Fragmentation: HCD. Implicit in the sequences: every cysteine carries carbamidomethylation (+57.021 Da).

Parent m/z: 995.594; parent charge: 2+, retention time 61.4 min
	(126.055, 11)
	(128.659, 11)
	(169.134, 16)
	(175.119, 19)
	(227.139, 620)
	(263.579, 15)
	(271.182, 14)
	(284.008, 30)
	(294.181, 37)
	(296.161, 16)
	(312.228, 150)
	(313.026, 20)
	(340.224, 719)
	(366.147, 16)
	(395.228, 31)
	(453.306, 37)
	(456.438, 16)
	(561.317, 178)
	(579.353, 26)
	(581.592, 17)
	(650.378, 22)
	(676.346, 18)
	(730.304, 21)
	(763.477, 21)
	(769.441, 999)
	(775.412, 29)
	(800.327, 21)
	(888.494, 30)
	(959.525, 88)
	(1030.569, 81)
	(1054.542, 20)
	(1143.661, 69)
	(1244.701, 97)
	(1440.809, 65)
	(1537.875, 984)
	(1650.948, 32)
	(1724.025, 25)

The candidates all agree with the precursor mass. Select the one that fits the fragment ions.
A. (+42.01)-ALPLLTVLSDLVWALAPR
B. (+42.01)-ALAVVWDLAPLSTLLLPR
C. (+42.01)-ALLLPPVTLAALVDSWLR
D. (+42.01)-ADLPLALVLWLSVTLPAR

Answer: C, (+42.01)-ALLLPPVTLAALVDSWLR.

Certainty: 99%
Fragment annotation: 175.119 [y_1] | 561.317 [y_4] | 676.346 [y_5] | 775.412 [y_6] | 888.494 [y_7] | 959.525 [y_8] | 1030.569 [y_9] | 1143.661 [y_10] | 1244.701 [y_11] | 1440.809 [y_13] | 1537.875 [y_14] | 769.441 [y_14²⁺] | 1650.948 [y_15] | 227.139 [b_2] | 340.224 [b_3] | 453.306 [b_4] | 312.228 [a_3] | 294.181 [int PPV] | 395.228 [int PPVT] | 579.353 [int PPVTLA]